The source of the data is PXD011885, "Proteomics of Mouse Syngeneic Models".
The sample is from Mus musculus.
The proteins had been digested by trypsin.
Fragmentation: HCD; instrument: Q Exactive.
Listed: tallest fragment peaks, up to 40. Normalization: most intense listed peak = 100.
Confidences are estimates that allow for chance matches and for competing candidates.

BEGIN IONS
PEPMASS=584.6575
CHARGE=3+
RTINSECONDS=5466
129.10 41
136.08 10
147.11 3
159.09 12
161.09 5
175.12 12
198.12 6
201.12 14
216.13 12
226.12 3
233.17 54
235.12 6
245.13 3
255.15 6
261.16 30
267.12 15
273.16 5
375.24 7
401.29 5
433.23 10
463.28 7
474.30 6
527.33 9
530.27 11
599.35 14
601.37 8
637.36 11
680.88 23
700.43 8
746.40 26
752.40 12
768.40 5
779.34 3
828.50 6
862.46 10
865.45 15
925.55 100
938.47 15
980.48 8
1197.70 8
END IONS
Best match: FLMYGSKPQVAEIIR
Confidence: 99%
Modified residues: none; Formula: C81H130N20O21S; Calculated monoisotopic mass: 1750.9440 Da; Error: +3.8 ppm; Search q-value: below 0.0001; Organism: Mus musculus
Explained peaks: 175.12 is y1; 401.29 is y3; 601.37 is y5; 700.43 is y6; 828.50 is y7; 925.55 is y8; 463.28 is y8²⁺; 527.33 is y9²⁺; 1197.70 is y11; 599.35 is y11²⁺; 680.88 is y12²⁺; 746.40 is y13²⁺; 261.16 is b2; 233.17 is a2; 198.12 is internal PQ-CO; 216.13 is internal SK; 226.12 is internal PQ; 245.13 is internal LM; 255.15 is internal GSK-H2O; 273.16 is internal GSK; 136.08 is imm Y